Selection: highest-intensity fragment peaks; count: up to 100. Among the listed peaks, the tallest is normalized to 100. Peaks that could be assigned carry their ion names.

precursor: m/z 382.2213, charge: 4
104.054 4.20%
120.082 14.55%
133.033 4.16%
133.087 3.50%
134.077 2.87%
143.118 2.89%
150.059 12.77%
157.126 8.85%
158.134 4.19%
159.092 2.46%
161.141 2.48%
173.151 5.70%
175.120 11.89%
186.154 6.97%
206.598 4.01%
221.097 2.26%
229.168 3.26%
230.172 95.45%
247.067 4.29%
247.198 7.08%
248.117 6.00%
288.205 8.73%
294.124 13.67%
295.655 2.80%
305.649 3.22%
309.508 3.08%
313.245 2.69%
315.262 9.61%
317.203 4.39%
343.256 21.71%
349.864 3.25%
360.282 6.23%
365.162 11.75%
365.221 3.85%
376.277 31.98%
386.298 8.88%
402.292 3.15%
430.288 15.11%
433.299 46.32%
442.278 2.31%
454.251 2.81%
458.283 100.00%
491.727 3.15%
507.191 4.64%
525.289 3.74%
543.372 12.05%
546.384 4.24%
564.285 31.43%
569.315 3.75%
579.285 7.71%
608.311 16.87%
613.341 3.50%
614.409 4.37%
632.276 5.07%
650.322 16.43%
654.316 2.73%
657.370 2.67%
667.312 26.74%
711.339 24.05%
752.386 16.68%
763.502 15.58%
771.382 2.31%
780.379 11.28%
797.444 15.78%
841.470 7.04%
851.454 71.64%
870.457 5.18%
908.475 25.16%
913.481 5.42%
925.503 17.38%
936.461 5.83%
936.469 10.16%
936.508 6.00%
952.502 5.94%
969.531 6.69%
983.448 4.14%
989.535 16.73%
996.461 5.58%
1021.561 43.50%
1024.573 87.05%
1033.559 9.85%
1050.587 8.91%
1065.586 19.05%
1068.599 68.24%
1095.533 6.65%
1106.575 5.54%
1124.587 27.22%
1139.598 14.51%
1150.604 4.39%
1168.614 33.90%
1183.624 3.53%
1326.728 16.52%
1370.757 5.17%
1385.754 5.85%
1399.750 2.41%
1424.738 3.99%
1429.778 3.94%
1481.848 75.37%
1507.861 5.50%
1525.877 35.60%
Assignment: none found
Measured neutral mass: 1524.856 Da

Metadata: The sample was sourced from Cupriavidus necator H16. Experimental condition: strain: H16; material: cells. Protein cleavage by trypsin. The data come from Q Exactive. Fragments with a clear isotope pattern were recalculated as singly charged ions.